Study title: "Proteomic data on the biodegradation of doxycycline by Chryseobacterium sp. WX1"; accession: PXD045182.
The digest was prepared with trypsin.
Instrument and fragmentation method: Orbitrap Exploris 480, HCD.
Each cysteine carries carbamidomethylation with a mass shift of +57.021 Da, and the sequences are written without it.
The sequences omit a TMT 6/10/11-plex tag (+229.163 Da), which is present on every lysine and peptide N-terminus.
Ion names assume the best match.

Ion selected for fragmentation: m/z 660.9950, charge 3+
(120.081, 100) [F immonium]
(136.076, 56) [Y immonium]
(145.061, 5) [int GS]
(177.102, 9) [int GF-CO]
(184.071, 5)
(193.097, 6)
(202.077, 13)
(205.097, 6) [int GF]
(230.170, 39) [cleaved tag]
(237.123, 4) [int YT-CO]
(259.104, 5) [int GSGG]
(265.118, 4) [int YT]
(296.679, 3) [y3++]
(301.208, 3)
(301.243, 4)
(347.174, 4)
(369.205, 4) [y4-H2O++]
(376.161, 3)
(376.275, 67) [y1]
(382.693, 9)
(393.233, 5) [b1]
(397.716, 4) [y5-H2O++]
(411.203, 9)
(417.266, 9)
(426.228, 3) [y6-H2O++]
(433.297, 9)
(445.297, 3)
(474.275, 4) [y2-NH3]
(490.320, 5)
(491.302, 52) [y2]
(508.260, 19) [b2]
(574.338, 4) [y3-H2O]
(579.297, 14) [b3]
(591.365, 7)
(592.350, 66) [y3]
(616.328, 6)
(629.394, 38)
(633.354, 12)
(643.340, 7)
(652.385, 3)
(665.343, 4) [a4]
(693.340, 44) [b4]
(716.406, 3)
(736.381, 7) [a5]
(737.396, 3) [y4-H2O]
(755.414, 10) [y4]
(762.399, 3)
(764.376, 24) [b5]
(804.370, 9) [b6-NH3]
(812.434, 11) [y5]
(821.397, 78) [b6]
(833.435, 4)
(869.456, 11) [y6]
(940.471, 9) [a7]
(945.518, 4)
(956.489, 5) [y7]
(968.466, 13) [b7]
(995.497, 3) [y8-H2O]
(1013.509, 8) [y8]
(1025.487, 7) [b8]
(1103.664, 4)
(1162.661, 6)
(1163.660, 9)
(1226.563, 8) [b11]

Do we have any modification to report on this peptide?
Yes; deamidation on N14.

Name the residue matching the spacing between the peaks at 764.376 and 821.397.
Gap: 57.021 | Match: glycine (G) | Residue mass: 57.021

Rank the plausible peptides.
YDANAGFGSGGYTN(+0.98)K
Match confidence: almost certain, 99%

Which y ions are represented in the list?
y1, y2, y3, y4, y5, y6, y7 and y8.

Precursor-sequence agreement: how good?
The calculated m/z is 660.9950, so the error is +0.1 ppm.

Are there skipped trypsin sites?
It has none.

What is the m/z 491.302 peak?
The ion y2 accounts for m/z 491.302: the last 2 residues (NK), charge 1+.